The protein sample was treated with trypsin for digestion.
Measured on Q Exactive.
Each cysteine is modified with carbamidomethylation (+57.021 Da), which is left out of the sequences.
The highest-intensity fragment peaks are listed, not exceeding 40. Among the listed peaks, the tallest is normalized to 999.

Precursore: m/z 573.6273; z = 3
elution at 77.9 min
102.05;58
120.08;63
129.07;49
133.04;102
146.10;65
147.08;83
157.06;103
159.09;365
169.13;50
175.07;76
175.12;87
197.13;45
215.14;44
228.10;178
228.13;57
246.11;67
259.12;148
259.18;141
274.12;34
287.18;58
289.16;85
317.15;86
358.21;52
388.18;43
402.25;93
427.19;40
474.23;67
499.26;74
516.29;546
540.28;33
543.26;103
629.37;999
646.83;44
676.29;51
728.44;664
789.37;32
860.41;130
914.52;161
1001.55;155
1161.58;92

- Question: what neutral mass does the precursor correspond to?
  A neutral mass of 1717.860 Da follows from (m/z − 1.00728) × 3.

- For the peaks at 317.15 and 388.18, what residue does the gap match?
  The two peaks differ by 71.03; this matches alanine (A), residue mass 71.04.

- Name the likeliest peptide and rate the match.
  #1 SSAAAGLCSWVININR | very high, 99%

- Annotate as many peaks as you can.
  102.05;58 unknown
120.08;63 unknown
129.07;49 AG internal
133.04;102 immonium C(cam)
146.10;65 unknown
147.08;83 a2
157.06;103 b2-H2O
159.09;365 immonium W
169.13;50 unknown
175.07;76 b2
175.12;87 y1
197.13;45 unknown
215.14;44 unknown
228.10;178 b3-H2O
228.13;57 IN internal
246.11;67 b3
259.12;148 unknown
259.18;141 unknown
274.12;34 LC internal
287.18;58 unknown
289.16;85 y2
317.15;86 b4
358.21;52 unknown
388.18;43 b5
402.25;93 y3
427.19;40 b6-H2O
474.23;67 unknown
499.26;74 y4-NH3
516.29;546 y4
540.28;33 b7-H2O
543.26;103 unknown
629.37;999 y5
646.83;44 unknown
676.29;51 unknown
728.44;664 y6
789.37;32 unknown
860.41;130 unknown
914.52;161 y7
1001.55;155 y8
1161.58;92 y9

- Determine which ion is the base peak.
  m/z 629.37, ion y5, the last 5 residues (ININR), charge 1+.